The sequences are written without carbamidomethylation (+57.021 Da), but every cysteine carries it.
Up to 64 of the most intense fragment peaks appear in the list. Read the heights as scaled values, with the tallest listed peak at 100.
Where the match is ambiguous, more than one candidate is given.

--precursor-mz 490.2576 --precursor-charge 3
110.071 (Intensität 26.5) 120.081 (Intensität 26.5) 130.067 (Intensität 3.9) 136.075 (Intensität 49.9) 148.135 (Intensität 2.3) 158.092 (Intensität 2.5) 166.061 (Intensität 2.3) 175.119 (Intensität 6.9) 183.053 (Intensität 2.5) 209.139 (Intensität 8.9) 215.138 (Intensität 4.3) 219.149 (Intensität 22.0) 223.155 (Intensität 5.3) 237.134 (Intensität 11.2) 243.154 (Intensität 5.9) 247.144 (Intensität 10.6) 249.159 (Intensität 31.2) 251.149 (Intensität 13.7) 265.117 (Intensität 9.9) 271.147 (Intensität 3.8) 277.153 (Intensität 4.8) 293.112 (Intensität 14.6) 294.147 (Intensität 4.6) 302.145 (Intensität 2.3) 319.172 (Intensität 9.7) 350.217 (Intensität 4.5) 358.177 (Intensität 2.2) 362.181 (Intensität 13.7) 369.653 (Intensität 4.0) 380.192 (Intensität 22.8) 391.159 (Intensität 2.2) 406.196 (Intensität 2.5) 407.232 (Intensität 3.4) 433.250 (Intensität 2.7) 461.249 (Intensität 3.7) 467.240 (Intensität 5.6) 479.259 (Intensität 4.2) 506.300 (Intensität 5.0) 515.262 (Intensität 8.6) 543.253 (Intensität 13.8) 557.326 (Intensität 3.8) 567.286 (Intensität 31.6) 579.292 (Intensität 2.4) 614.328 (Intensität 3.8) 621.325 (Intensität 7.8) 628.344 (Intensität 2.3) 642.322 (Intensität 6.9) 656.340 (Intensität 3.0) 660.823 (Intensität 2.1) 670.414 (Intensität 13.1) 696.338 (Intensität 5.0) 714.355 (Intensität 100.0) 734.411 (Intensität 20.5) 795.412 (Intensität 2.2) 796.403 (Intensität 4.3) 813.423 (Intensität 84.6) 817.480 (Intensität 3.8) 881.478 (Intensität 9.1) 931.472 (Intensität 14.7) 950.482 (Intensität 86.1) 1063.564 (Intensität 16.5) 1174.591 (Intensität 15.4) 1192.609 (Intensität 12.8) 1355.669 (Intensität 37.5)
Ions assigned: 110.071 imm. H, 120.081 imm. F, 136.075 imm. Y, 158.092 y1-NH3, 175.119 y1, 209.139 int(HV-CO), 219.149 int(VF-CO), 223.155 int(LH-CO), 237.134 int(HV), 247.144 int(VF), 249.159 a2, 251.149 int(LH), 265.117 int(YE-CO), 277.153 b2, 293.112 int(YE), 302.145 y3-NH3, 319.172 y3, 350.217 int(LHV), 362.181 int(ELH-H2O), 380.192 int(ELH), 406.196 b3, 479.259 int(ELHV), 543.253 int(YELH), 567.286 y5, 628.344 a5, 656.340 b5, 696.338 y6-H2O, 714.355 y6, 795.412 y7-H2O, 796.403 y7-NH3, 813.423 y7, 950.482 y8, 1063.564 y9, 1174.591 y10-H2O, 1192.609 y10, 1355.669 y11
Top hit: LYELHVFTFGSR
Estimated probability: 99%
Mods: none
Elemental formula: C70H101N17O18
Precursor error: -0.1 ppm
Matched intensity: 82%
Bonds covered: 9 of 11
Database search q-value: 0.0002

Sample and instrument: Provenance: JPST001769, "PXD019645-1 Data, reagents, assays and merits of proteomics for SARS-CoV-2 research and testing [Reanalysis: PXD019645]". Proteins were proteolysed with trypsin. Recorded on Orbitrap Fusion Lumos.